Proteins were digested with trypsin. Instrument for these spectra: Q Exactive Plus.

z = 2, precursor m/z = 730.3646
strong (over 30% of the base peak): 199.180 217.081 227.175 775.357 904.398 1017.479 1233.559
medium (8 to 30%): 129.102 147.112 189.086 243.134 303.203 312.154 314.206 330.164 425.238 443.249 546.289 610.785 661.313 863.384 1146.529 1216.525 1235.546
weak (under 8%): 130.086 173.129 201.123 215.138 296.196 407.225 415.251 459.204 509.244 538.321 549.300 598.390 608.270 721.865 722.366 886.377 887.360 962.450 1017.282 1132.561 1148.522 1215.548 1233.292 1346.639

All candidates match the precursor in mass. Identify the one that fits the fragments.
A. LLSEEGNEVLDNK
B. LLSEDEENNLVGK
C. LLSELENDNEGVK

C

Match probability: 0.99
Assignments: 129.102 (y1-H2O+) | 130.086 (y1-NH3+) | 147.112 (y1+) | 173.129 (int(LS-CO)) | 189.086 (int(SE-CO)) | 199.180 (a2+) | 201.123 (int(LS)) | 215.138 (int(EL-CO)) | 217.081 (int(SE)) | 227.175 (b2+) | 243.134 (int(EL)) | 296.196 (b3-H2O+) | 303.203 (y3+) | 312.154 (int(LSE-H2O)) | 314.206 (b3+) | 330.164 (int(LSE)) | 415.251 (a4+) | 425.238 (b4-H2O+) | 443.249 (b4+) | 459.204 (int(SELE)) | 509.244 (y9++) | 538.321 (b5-H2O+) | 546.289 (y5+) | 608.270 (y11-H2O++) | 661.313 (y6+) | 775.357 (y7+) | 904.398 (y8+) | 1017.479 (y9+) | 1146.529 (y10+) | 1215.548 (y11-H2O+) | 1216.525 (y11-NH3+) | 1233.559 (y11+) | 1346.639 (y12+)